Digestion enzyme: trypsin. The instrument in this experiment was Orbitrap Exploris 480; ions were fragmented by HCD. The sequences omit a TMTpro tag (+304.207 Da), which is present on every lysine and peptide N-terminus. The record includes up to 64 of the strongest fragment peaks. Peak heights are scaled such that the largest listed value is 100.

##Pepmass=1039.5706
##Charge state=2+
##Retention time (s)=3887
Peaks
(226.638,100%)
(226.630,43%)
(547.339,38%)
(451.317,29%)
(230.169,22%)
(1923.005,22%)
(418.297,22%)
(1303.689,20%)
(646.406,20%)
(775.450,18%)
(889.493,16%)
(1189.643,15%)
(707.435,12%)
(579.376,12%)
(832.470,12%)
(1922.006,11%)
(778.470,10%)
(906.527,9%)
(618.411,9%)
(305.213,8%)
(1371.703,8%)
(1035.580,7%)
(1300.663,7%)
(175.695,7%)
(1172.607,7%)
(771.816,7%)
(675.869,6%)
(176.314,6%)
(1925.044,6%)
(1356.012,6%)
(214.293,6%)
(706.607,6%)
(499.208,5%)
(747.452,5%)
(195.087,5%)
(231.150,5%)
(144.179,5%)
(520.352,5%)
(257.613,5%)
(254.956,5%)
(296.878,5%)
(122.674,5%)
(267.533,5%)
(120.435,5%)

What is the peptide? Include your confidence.
- LEVEGGPGEQAQQK (near certain, 99%)

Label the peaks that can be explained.
whole tag: 305.21
b1: 418.30
y1: 451.32
b2: 547.34
y2: 579.38
a3: 618.41
b3: 646.41
y3: 707.44
a4: 747.45
b4: 775.45
y4: 778.47
b5: 832.47
b6: 889.49
y5: 906.53
y6: 1035.58
b9: 1172.61
y8: 1189.64
b10: 1300.66
y10: 1303.69
b11: 1371.70

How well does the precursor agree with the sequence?
The m/z calculates to 1039.5723, so the error is -1.7 ppm.

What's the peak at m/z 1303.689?
The ion observed at m/z 1303.689 is y10. It represents the last 10 residues (GGPGEQAQQK), charge 1+.